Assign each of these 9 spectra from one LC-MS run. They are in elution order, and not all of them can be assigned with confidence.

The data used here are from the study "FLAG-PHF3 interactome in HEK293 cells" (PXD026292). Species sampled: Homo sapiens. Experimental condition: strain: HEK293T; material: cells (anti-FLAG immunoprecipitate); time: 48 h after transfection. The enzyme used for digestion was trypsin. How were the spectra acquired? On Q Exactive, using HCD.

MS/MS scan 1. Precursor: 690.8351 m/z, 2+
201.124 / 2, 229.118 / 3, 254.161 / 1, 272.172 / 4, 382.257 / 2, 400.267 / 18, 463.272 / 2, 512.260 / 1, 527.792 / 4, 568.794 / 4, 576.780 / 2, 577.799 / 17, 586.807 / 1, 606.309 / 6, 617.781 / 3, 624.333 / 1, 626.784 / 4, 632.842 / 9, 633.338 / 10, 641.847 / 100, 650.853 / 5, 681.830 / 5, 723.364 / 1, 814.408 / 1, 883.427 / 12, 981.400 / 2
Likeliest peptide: VEENSVRS[Phospho]PRK, probability 0.98
Precursor error: -0.1 ppm
Taxon: Homo sapiens
Fragment assignments:
201.124 / 2 [a2], 229.118 / 3 [b2], 254.161 / 1 [int(PR)], 272.172 / 4 [n/a], 382.257 / 2 [y3-H2O], 400.267 / 18 [y3], 463.272 / 2 [y8-H3PO4²⁺], 512.260 / 1 [y8²⁺], 527.792 / 4 [y9-H3PO4²⁺], 568.794 / 4 [b10-H3PO4²⁺], 576.780 / 2 [y9²⁺], 577.799 / 17 [n/a], 586.807 / 1 [n/a], 606.309 / 6 [n/a], 617.781 / 3 [b10²⁺], 624.333 / 1 [n/a], 626.784 / 4 [n/a], 632.842 / 9 [n/a], 633.338 / 10 [n/a], 641.847 / 100 [p-H3PO4²⁺], 650.853 / 5 [n/a], 681.830 / 5 [p-H2O²⁺], 723.364 / 1 [y5], 814.408 / 1 [b7], 883.427 / 12 [b8-H3PO4], 981.400 / 2 [b8]

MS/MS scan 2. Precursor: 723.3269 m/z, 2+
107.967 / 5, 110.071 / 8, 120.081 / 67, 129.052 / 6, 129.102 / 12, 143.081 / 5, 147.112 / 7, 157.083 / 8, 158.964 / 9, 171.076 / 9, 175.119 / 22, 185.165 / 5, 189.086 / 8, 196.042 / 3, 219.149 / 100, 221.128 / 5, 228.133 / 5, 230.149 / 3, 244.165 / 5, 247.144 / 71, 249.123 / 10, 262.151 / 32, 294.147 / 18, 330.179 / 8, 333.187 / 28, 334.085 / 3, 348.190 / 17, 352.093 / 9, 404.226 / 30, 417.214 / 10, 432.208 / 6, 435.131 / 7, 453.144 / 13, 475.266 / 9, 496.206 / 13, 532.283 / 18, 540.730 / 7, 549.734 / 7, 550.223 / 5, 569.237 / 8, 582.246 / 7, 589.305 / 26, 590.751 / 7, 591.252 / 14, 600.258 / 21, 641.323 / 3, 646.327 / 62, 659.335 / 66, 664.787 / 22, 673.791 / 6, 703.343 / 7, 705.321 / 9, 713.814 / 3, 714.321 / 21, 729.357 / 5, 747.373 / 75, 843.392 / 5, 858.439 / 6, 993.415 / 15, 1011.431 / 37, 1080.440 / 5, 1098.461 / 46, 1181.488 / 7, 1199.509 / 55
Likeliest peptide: VFPYM[Dioxidation]EGDRGSR, probability 0.30
Fragment assignments:
107.967 / 5 [n/a], 110.071 / 8 [n/a], 120.081 / 67 [imm F], 129.052 / 6 [n/a], 129.102 / 12 [n/a], 143.081 / 5 [n/a], 147.112 / 7 [n/a], 157.083 / 8 [n/a], 158.964 / 9 [n/a], 171.076 / 9 [n/a], 175.119 / 22 [y1], 185.165 / 5 [n/a], 189.086 / 8 [n/a], 196.042 / 3 [n/a], 219.149 / 100 [a2], 221.128 / 5 [n/a], 228.133 / 5 [n/a], 230.149 / 3 [n/a], 244.165 / 5 [n/a], 247.144 / 71 [b2], 249.123 / 10 [n/a], 262.151 / 32 [y2], 294.147 / 18 [n/a], 330.179 / 8 [n/a], 333.187 / 28 [n/a], 334.085 / 3 [n/a], 348.190 / 17 [n/a], 352.093 / 9 [n/a], 404.226 / 30 [n/a], 417.214 / 10 [n/a], 432.208 / 6 [n/a], 435.131 / 7 [n/a], 453.144 / 13 [n/a], 475.266 / 9 [n/a], 496.206 / 13 [n/a], 532.283 / 18 [n/a], 540.730 / 7 [n/a], 549.734 / 7 [n/a], 550.223 / 5 [n/a], 569.237 / 8 [n/a], 582.246 / 7 [n/a], 589.305 / 26 [n/a], 590.751 / 7 [n/a], 591.252 / 14 [y10-H2O²⁺], 600.258 / 21 [y10²⁺], 641.323 / 3 [n/a], 646.327 / 62 [n/a], 659.335 / 66 [n/a], 664.787 / 22 [y11-H2O²⁺], 673.791 / 6 [y11²⁺], 703.343 / 7 [n/a], 705.321 / 9 [n/a], 713.814 / 3 [n/a], 714.321 / 21 [p-H2O²⁺], 729.357 / 5 [n/a], 747.373 / 75 [n/a], 843.392 / 5 [n/a], 858.439 / 6 [n/a], 993.415 / 15 [n/a], 1011.431 / 37 [n/a], 1080.440 / 5 [n/a], 1098.461 / 46 [n/a], 1181.488 / 7 [y10-H2O], 1199.509 / 55 [y10]

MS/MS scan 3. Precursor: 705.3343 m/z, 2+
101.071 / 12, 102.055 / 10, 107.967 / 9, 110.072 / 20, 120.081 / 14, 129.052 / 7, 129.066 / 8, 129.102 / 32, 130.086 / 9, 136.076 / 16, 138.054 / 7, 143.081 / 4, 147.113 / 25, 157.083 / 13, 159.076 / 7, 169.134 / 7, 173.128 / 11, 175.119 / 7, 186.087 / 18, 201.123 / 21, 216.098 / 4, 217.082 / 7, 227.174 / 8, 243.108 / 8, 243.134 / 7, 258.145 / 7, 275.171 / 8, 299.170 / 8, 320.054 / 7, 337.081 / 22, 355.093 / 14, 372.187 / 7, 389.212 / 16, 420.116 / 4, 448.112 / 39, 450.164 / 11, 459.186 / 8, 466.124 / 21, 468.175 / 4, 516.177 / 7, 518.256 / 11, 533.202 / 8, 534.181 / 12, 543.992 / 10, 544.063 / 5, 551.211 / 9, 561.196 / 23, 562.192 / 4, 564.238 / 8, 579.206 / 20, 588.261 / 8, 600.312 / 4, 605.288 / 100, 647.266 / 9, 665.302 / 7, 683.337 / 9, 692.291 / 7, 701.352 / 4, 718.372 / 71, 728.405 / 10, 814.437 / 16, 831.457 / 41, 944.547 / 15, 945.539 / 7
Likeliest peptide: EC[Trioxidation]GQLLISENQK, probability 0.85
Precursor error: +2.6 ppm
Taxon: Homo sapiens
Fragment assignments:
101.071 / 12 [imm Q], 102.055 / 10 [a1], 107.967 / 9 [n/a], 110.072 / 20 [n/a], 120.081 / 14 [n/a], 129.052 / 7 [n/a], 129.066 / 8 [n/a], 129.102 / 32 [y1-H2O], 130.086 / 9 [y1-NH3], 136.076 / 16 [n/a], 138.054 / 7 [n/a], 143.081 / 4 [n/a], 147.113 / 25 [y1], 157.083 / 13 [n/a], 159.076 / 7 [n/a], 169.134 / 7 [n/a], 173.128 / 11 [int(IS-CO)], 175.119 / 7 [n/a], 186.087 / 18 [int(GQ)], 201.123 / 21 [int(IS)], 216.098 / 4 [n/a], 217.082 / 7 [int(SE)], 227.174 / 8 [int(LL)], 243.108 / 8 [int(NQ)], 243.134 / 7 [n/a], 258.145 / 7 [y2-NH3], 275.171 / 8 [y2], 299.170 / 8 [int(GQL)], 320.054 / 7 [b3-H2O], 337.081 / 22 [int(C[Trioxidation]GQ)], 355.093 / 14 [n/a], 372.187 / 7 [y3-NH3], 389.212 / 16 [y3], 420.116 / 4 [n/a], 448.112 / 39 [b4-H2O], 450.164 / 11 [int(C[Trioxidation]GQL)], 459.186 / 8 [int(SENQ)], 466.124 / 21 [b4], 468.175 / 4 [n/a], 516.177 / 7 [n/a], 518.256 / 11 [y4], 533.202 / 8 [n/a], 534.181 / 12 [n/a], 543.992 / 10 [n/a], 544.063 / 5 [n/a], 551.211 / 9 [a5], 561.196 / 23 [b5-H2O], 562.192 / 4 [n/a], 564.238 / 8 [n/a], 579.206 / 20 [b5], 588.261 / 8 [y5-NH3], 600.312 / 4 [n/a], 605.288 / 100 [y5], 647.266 / 9 [n/a], 665.302 / 7 [n/a], 683.337 / 9 [n/a], 692.291 / 7 [b6], 701.352 / 4 [y6-NH3], 718.372 / 71 [y6], 728.405 / 10 [n/a], 814.437 / 16 [y7-NH3], 831.457 / 41 [y7], 944.547 / 15 [y8], 945.539 / 7 [n/a]

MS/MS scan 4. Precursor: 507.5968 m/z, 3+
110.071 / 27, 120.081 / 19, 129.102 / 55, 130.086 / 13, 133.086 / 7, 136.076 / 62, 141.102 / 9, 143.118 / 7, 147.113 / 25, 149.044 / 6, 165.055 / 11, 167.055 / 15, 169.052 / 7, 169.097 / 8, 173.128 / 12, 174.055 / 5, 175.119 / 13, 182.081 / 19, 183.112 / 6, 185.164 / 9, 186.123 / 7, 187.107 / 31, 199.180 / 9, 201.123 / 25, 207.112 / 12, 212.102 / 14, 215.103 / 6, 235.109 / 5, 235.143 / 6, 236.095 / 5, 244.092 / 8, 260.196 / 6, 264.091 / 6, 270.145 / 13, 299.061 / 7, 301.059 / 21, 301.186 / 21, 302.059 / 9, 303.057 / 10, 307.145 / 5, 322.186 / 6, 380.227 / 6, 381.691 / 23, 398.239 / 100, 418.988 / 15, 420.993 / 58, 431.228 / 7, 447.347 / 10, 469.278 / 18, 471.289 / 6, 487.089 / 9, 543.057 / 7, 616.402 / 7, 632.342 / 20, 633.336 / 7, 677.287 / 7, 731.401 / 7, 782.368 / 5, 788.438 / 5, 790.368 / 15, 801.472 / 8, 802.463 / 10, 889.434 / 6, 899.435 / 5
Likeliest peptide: SGKW[Dioxidation]EGLVYAPPGK, probability 0.80
Fragment assignments:
110.071 / 27 [n/a], 120.081 / 19 [n/a], 129.102 / 55 [y1-H2O], 130.086 / 13 [y1-NH3], 133.086 / 7 [n/a], 136.076 / 62 [imm Y], 141.102 / 9 [n/a], 143.118 / 7 [n/a], 147.113 / 25 [y1], 149.044 / 6 [n/a], 165.055 / 11 [n/a], 167.055 / 15 [n/a], 169.052 / 7 [n/a], 169.097 / 8 [n/a], 173.128 / 12 [n/a], 174.055 / 5 [n/a], 175.119 / 13 [n/a], 182.081 / 19 [n/a], 183.112 / 6 [n/a], 185.164 / 9 [n/a], 186.123 / 7 [y2-H2O], 187.107 / 31 [y2-NH3], 199.180 / 9 [n/a], 201.123 / 25 [n/a], 207.112 / 12 [n/a], 212.102 / 14 [n/a], 215.103 / 6 [n/a], 235.109 / 5 [n/a], 235.143 / 6 [y5²⁺], 236.095 / 5 [n/a], 244.092 / 8 [n/a], 260.196 / 6 [n/a], 264.091 / 6 [n/a], 270.145 / 13 [n/a], 299.061 / 7 [n/a], 301.059 / 21 [n/a], 301.186 / 21 [y3], 302.059 / 9 [n/a], 303.057 / 10 [n/a], 307.145 / 5 [n/a], 322.186 / 6 [n/a], 380.227 / 6 [y4-H2O], 381.691 / 23 [n/a], 398.239 / 100 [y4], 418.988 / 15 [n/a], 420.993 / 58 [n/a], 431.228 / 7 [int(VYAP)], 447.347 / 10 [n/a], 469.278 / 18 [y5], 471.289 / 6 [n/a], 487.089 / 9 [n/a], 543.057 / 7 [n/a], 616.402 / 7 [n/a], 632.342 / 20 [y6], 633.336 / 7 [n/a], 677.287 / 7 [b6], 731.401 / 7 [y7], 782.368 / 5 [n/a], 788.438 / 5 [n/a], 790.368 / 15 [b7], 801.472 / 8 [n/a], 802.463 / 10 [n/a], 889.434 / 6 [b8], 899.435 / 5 [n/a]

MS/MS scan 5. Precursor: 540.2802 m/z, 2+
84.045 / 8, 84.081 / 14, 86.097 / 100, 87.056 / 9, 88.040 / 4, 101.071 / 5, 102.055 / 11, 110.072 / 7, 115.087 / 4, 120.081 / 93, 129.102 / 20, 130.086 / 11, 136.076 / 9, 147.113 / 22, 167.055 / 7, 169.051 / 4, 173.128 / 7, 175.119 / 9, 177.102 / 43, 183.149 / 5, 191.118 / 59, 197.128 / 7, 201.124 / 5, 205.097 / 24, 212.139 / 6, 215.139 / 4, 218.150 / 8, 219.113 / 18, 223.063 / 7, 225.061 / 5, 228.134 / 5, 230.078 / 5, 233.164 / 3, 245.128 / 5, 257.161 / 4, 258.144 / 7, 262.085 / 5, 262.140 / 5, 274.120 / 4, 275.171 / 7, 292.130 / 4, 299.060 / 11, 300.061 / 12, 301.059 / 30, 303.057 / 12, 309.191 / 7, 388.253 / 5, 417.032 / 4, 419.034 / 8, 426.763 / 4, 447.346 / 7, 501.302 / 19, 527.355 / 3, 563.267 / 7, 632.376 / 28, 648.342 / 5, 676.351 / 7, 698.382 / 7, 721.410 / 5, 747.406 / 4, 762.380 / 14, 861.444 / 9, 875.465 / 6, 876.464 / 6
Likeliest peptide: AFNDPFIQK, probability 0.75
Fragment assignments:
84.045 / 8 [imm Q-NH3], 84.081 / 14 [imm K-NH3], 86.097 / 100 [imm L/I], 87.056 / 9 [imm N], 88.040 / 4 [imm D], 101.071 / 5 [imm Q], 102.055 / 11 [n/a], 110.072 / 7 [n/a], 115.087 / 4 [n/a], 120.081 / 93 [imm F], 129.102 / 20 [y1-H2O], 130.086 / 11 [y1-NH3], 136.076 / 9 [n/a], 147.113 / 22 [y1], 167.055 / 7 [n/a], 169.051 / 4 [n/a], 173.128 / 7 [n/a], 175.119 / 9 [n/a], 177.102 / 43 [n/a], 183.149 / 5 [n/a], 191.118 / 59 [a2], 197.128 / 7 [n/a], 201.124 / 5 [n/a], 205.097 / 24 [n/a], 212.139 / 6 [n/a], 215.139 / 4 [n/a], 218.150 / 8 [n/a], 219.113 / 18 [b2], 223.063 / 7 [n/a], 225.061 / 5 [n/a], 228.134 / 5 [n/a], 230.078 / 5 [int(ND)], 233.164 / 3 [n/a], 245.128 / 5 [int(PF)], 257.161 / 4 [y2-H2O], 258.144 / 7 [y2-NH3], 262.085 / 5 [n/a], 262.140 / 5 [n/a], 274.120 / 4 [n/a], 275.171 / 7 [y2], 292.130 / 4 [n/a], 299.060 / 11 [n/a], 300.061 / 12 [n/a], 301.059 / 30 [n/a], 303.057 / 12 [n/a], 309.191 / 7 [n/a], 388.253 / 5 [y3], 417.032 / 4 [n/a], 419.034 / 8 [n/a], 426.763 / 4 [n/a], 447.346 / 7 [n/a], 501.302 / 19 [n/a], 527.355 / 3 [n/a], 563.267 / 7 [n/a], 632.376 / 28 [y5], 648.342 / 5 [n/a], 676.351 / 7 [n/a], 698.382 / 7 [n/a], 721.410 / 5 [n/a], 747.406 / 4 [y6], 762.380 / 14 [n/a], 861.444 / 9 [y7], 875.465 / 6 [n/a], 876.464 / 6 [n/a]

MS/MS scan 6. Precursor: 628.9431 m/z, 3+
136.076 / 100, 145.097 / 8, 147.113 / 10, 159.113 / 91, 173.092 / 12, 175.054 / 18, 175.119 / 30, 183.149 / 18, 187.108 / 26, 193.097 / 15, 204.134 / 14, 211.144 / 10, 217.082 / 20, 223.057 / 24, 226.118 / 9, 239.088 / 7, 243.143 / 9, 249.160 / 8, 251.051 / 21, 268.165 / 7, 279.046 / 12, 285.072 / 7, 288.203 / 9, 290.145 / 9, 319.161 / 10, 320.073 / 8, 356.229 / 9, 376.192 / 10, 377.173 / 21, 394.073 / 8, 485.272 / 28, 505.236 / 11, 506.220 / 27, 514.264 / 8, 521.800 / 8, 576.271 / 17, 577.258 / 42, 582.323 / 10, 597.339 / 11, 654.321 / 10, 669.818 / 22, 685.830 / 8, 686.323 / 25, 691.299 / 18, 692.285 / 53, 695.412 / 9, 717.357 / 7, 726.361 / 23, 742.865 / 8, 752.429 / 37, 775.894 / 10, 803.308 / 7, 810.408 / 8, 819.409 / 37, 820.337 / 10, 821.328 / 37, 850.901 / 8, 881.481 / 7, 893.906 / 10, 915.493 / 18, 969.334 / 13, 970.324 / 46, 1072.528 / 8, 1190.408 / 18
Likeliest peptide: NKIEPLGYC[Methylthio]EDAESN[Deamidated]R, probability 0.98
Precursor error: +2.4 ppm
Taxon: Homo sapiens
Fragment assignments:
136.076 / 100 [imm Y], 145.097 / 8 [n/a], 147.113 / 10 [n/a], 159.113 / 91 [n/a], 173.092 / 12 [n/a], 175.054 / 18 [n/a], 175.119 / 30 [y1], 183.149 / 18 [int(PL-CO)], 187.108 / 26 [n/a], 193.097 / 15 [n/a], 204.134 / 14 [n/a], 211.144 / 10 [int(PL)], 217.082 / 20 [int(ES)], 223.057 / 24 [n/a], 226.118 / 9 [b2-NH3], 239.088 / 7 [n/a], 243.143 / 9 [b2], 249.160 / 8 [n/a], 251.051 / 21 [int(C[Methylthio]E-CO)], 268.165 / 7 [int(PLG)], 279.046 / 12 [int(C[Methylthio]E)], 285.072 / 7 [n/a], 288.203 / 9 [n/a], 290.145 / 9 [y2], 319.161 / 10 [n/a], 320.073 / 8 [n/a], 356.229 / 9 [b3], 376.192 / 10 [n/a], 377.173 / 21 [n/a], 394.073 / 8 [int(C[Methylthio]ED)], 485.272 / 28 [b4], 505.236 / 11 [n/a], 506.220 / 27 [y4], 514.264 / 8 [n/a], 521.800 / 8 [n/a], 576.271 / 17 [n/a], 577.258 / 42 [y5], 582.323 / 10 [b5], 597.339 / 11 [n/a], 654.321 / 10 [n/a], 669.818 / 22 [n/a], 685.830 / 8 [n/a], 686.323 / 25 [n/a], 691.299 / 18 [n/a], 692.285 / 53 [y6], 695.412 / 9 [b6], 717.357 / 7 [n/a], 726.361 / 23 [n/a], 742.865 / 8 [n/a], 752.429 / 37 [b7], 775.894 / 10 [n/a], 803.308 / 7 [n/a], 810.408 / 8 [n/a], 819.409 / 37 [n/a], 820.337 / 10 [n/a], 821.328 / 37 [y7], 850.901 / 8 [n/a], 881.481 / 7 [n/a], 893.906 / 10 [n/a], 915.493 / 18 [b8], 969.334 / 13 [n/a], 970.324 / 46 [y8], 1072.528 / 8 [n/a], 1190.408 / 18 [y10]

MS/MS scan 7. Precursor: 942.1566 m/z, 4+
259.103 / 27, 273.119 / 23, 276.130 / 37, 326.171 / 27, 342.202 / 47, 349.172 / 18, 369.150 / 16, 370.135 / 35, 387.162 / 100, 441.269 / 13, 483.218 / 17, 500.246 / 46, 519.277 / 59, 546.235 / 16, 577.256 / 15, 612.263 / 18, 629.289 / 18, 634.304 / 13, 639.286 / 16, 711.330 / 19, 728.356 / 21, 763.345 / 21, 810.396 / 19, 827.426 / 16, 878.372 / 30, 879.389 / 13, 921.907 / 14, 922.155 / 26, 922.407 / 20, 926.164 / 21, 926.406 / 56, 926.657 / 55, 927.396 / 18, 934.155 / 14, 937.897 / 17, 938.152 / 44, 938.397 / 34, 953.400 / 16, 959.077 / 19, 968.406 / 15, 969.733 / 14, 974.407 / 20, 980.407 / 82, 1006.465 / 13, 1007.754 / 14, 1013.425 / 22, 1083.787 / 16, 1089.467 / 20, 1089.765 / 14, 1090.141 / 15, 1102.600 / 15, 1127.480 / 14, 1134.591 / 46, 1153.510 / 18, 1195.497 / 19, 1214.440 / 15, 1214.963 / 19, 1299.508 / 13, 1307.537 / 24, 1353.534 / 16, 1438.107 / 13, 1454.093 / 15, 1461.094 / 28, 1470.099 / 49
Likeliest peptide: NSGQIEVVPEVSVSSSHSSVSSC[Methylthio]LEM[Oxidation]KDEDGLDSK with a calcium ion in place of two protons (+37.947 Da); the site is not settled, probability 0.40
Fragment assignments:
259.103 / 27 [b3], 273.119 / 23 [int(SGQ)], 276.130 / 37 [n/a], 326.171 / 27 [n/a], 342.202 / 47 [int(IEV)], 349.172 / 18 [y3], 369.150 / 16 [b4-H2O], 370.135 / 35 [b4-NH3], 387.162 / 100 [b4], 441.269 / 13 [int(IEVV)], 483.218 / 17 [b5-NH3], 500.246 / 46 [b5], 519.277 / 59 [y5], 546.235 / 16 [n/a], 577.256 / 15 [y10²⁺], 612.263 / 18 [b6-NH3], 629.289 / 18 [b6], 634.304 / 13 [y6], 639.286 / 16 [n/a], 711.330 / 19 [b7-NH3], 728.356 / 21 [b7], 763.345 / 21 [y7], 810.396 / 19 [b8-NH3], 827.426 / 16 [b8], 878.372 / 30 [y8], 879.389 / 13 [b17-NH3²⁺], 921.907 / 14 [n/a], 922.155 / 26 [n/a], 922.407 / 20 [b18-H2O²⁺], 926.164 / 21 [p-CH4SO⁴⁺], 926.406 / 56 [n/a], 926.657 / 55 [n/a], 927.396 / 18 [n/a], 934.155 / 14 [n/a], 937.897 / 17 [p-NH3⁴⁺], 938.152 / 44 [p-NH3⁴⁺ isotope], 938.397 / 34 [p-NH3⁴⁺ 2nd isotope], 953.400 / 16 [n/a], 959.077 / 19 [n/a], 968.406 / 15 [n/a], 969.733 / 14 [n/a], 974.407 / 20 [n/a], 980.407 / 82 [y27³⁺], 1006.465 / 13 [y9], 1007.754 / 14 [n/a], 1013.425 / 22 [y28³⁺], 1083.787 / 16 [n/a], 1089.467 / 20 [y30³⁺], 1089.765 / 14 [n/a], 1090.141 / 15 [n/a], 1102.600 / 15 [n/a], 1127.480 / 14 [n/a], 1134.591 / 46 [n/a], 1153.510 / 18 [y10], 1195.497 / 19 [y22²⁺], 1214.440 / 15 [n/a], 1214.963 / 19 [n/a], 1299.508 / 13 [n/a], 1307.537 / 24 [n/a], 1353.534 / 16 [n/a], 1438.107 / 13 [y27-CH4SO²⁺], 1454.093 / 15 [n/a], 1461.094 / 28 [y27-H2O²⁺], 1470.099 / 49 [y27²⁺]

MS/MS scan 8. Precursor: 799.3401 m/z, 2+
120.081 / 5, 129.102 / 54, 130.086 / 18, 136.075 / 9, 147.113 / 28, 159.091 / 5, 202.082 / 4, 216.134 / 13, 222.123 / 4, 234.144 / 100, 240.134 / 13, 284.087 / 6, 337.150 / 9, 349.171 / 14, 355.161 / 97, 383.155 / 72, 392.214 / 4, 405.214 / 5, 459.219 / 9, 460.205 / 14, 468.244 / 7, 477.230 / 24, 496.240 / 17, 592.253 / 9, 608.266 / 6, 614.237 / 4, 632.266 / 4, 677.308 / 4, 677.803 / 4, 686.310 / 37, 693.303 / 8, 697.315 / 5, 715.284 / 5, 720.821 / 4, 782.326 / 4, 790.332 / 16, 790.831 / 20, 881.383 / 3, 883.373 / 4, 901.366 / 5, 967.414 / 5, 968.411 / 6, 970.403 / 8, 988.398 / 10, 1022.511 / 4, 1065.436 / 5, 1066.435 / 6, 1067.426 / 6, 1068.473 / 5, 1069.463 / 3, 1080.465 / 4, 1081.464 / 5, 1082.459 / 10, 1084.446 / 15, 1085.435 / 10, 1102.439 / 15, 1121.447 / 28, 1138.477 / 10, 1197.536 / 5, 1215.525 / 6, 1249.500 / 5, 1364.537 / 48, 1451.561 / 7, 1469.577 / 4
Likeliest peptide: unassigned

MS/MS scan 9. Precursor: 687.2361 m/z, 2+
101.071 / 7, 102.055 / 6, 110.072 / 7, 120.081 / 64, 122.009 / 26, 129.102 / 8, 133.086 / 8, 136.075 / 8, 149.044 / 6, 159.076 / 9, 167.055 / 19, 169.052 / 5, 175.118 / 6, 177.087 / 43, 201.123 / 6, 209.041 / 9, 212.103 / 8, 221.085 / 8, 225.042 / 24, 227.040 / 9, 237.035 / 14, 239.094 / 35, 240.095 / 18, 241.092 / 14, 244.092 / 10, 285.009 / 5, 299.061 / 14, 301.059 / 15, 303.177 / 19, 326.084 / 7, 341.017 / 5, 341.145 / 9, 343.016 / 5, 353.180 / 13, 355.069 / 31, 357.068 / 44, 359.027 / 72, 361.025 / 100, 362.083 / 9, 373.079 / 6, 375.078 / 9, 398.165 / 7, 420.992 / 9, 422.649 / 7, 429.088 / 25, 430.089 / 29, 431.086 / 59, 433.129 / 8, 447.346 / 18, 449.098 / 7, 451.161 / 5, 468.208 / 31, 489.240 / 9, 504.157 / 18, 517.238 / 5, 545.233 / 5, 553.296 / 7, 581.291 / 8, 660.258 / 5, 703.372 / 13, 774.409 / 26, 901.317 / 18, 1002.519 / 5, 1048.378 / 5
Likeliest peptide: DPC[Methylthio]AAPNEGFC[Methylthio]SA, probability 0.90
Precursor error: +1.5 ppm
Taxon: Homo sapiens
Fragment assignments:
101.071 / 7 [n/a], 102.055 / 6 [imm E], 110.072 / 7 [n/a], 120.081 / 64 [imm F], 122.009 / 26 [n/a], 129.102 / 8 [n/a], 133.086 / 8 [n/a], 136.075 / 8 [n/a], 149.044 / 6 [n/a], 159.076 / 9 [y2-H2O], 167.055 / 19 [n/a], 169.052 / 5 [n/a], 175.118 / 6 [n/a], 177.087 / 43 [y2], 201.123 / 6 [n/a], 209.041 / 9 [n/a], 212.103 / 8 [n/a], 221.085 / 8 [n/a], 225.042 / 24 [n/a], 227.040 / 9 [n/a], 237.035 / 14 [n/a], 239.094 / 35 [n/a], 240.095 / 18 [n/a], 241.092 / 14 [n/a], 244.092 / 10 [n/a], 285.009 / 5 [n/a], 299.061 / 14 [n/a], 301.059 / 15 [n/a], 303.177 / 19 [n/a], 326.084 / 7 [y3], 341.017 / 5 [n/a], 341.145 / 9 [n/a], 343.016 / 5 [n/a], 353.180 / 13 [n/a], 355.069 / 31 [n/a], 357.068 / 44 [n/a], 359.027 / 72 [n/a], 361.025 / 100 [n/a], 362.083 / 9 [b3], 373.079 / 6 [n/a], 375.078 / 9 [n/a], 398.165 / 7 [n/a], 420.992 / 9 [n/a], 422.649 / 7 [n/a], 429.088 / 25 [n/a], 430.089 / 29 [n/a], 431.086 / 59 [n/a], 433.129 / 8 [n/a], 447.346 / 18 [n/a], 449.098 / 7 [n/a], 451.161 / 5 [n/a], 468.208 / 31 [n/a], 489.240 / 9 [n/a], 504.157 / 18 [b5], 517.238 / 5 [n/a], 545.233 / 5 [n/a], 553.296 / 7 [n/a], 581.291 / 8 [n/a], 660.258 / 5 [n/a], 703.372 / 13 [n/a], 774.409 / 26 [n/a], 901.317 / 18 [b9], 1002.519 / 5 [n/a], 1048.378 / 5 [b10]